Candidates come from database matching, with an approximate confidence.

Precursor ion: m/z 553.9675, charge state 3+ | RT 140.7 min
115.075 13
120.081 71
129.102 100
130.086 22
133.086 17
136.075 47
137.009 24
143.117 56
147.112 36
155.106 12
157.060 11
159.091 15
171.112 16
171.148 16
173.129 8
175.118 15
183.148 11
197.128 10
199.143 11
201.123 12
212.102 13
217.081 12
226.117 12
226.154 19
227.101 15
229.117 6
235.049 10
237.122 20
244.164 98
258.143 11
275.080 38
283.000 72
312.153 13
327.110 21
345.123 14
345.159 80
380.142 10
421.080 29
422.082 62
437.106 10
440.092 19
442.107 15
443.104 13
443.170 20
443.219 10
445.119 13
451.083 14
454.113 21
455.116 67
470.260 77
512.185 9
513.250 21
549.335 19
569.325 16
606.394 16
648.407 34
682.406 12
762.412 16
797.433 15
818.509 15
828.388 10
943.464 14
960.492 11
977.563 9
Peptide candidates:
  GIN(deam)TLVTYDLVPEPK: 85%
  GINTLVTYDLVPEPK as its M+1 isotope: 5%
A deamidated peptide is hard to tell from a heavier isotope of the unmodified one.
Elemental formula: C76H122N16O25 | Monoisotopic mass: 1658.8767 Da | Bond coverage: 8 of 14 | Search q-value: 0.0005 | Source protein: Cytochrome c oxidase subunit 5A, mitochondrial (COX5A, Q53CF8) | Residues: 73-87 | Taxon: Macaca mulatta | Precursor neutral mass: 1658.881 Da
Matched peaks, assuming the first: 147.112 -> y1; 244.164 -> y2; 470.260 -> y4; 569.325 -> y5; 682.406 -> y6; 797.433 -> y7; 960.492 -> y8; 171.112 -> b2; 129.102 -> y1-H2O; 130.086 -> y1-NH3; 226.154 -> y2-H2O; 943.464 -> y8-NH3; 143.117 -> a2; 258.143 -> a3; 380.142 -> int TYD; 136.075 -> imm. Y

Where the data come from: Organisms in this study: Macaca mulatta and Rattus norvegicus. Digestion of the proteins employed trypsin. Analysis was carried out on Q Exactive.